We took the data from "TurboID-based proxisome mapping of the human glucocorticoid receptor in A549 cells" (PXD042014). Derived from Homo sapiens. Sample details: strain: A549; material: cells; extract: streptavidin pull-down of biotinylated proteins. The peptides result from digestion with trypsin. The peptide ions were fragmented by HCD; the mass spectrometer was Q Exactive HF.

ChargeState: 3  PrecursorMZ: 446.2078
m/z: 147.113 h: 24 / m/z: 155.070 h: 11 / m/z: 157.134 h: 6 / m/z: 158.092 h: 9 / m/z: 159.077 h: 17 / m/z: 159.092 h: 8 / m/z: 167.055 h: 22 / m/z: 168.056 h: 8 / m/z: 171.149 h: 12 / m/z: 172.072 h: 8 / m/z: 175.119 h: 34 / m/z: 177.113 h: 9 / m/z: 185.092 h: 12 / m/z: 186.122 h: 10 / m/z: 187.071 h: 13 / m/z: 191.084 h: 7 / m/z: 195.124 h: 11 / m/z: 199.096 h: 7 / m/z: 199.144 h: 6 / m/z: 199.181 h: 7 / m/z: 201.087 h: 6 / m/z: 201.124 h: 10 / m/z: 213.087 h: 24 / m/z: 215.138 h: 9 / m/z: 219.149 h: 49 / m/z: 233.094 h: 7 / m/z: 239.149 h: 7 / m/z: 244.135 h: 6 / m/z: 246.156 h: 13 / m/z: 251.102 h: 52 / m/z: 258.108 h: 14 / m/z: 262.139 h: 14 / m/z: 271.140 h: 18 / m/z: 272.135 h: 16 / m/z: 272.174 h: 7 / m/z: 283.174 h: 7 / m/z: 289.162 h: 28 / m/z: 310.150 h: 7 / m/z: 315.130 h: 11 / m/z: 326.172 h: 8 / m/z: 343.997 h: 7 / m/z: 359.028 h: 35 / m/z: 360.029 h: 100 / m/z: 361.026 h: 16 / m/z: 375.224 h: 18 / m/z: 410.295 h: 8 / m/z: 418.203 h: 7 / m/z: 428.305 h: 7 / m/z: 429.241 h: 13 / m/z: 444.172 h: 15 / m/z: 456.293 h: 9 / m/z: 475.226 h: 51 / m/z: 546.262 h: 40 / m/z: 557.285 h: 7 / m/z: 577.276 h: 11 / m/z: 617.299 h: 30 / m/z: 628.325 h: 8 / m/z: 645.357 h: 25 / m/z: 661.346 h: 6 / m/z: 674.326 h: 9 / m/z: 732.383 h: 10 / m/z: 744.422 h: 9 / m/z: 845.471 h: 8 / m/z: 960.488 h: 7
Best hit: DAQELYAAGENR
Assignment confidence: near certain
Theoretical neutral mass: 1335.6055 Da
Backbone bonds with an ion: 9 of 11
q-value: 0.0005
Measured neutral mass: 1335.602 Da
Residues whose order the peaks leave open: D1-A2, L5-Y6
Assignments: 175.119 is y1, 289.162 is y2, 418.203 is y3, 475.226 is y4, 546.262 is y5, 617.299 is y6, 187.071 is b2, 315.130 is b3, 444.172 is b4, 158.092 is y1-17, 272.135 is y2-17, 159.077 is a2, 258.108 is internal-AGE